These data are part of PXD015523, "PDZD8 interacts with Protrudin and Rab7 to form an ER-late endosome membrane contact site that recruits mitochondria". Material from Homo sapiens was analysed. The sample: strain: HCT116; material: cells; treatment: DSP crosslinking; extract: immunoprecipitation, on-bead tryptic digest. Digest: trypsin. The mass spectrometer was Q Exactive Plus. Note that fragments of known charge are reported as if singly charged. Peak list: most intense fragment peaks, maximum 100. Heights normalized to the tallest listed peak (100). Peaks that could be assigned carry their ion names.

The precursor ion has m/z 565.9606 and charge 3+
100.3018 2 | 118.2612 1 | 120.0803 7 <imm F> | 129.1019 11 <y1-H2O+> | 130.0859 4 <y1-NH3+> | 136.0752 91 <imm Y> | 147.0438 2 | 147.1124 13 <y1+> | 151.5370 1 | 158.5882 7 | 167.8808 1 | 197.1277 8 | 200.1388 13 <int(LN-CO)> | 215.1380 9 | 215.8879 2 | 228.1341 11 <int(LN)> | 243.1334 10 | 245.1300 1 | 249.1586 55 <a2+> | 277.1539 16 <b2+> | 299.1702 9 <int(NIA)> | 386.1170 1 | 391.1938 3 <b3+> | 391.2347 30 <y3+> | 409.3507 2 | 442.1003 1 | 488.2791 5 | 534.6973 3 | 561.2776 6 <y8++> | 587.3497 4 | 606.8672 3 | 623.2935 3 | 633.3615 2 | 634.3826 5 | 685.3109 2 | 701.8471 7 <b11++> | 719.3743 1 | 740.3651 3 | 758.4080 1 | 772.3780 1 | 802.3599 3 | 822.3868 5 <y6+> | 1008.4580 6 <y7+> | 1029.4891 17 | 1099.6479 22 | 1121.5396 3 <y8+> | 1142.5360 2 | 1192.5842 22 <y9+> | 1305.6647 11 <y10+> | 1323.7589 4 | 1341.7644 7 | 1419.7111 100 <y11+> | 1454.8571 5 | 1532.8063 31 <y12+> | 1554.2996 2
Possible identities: {"YLNIALWC[Carbamidomethyl]RDPFK": "99%"}
Mods: carbamidomethylation on C8 | Calculated mass: 1694.8603 Da | Error: -0.2 ppm | Organism: Homo sapiens | Neutral mass: 1694.860 Da | Order not fixed by the main ion series: C8-D10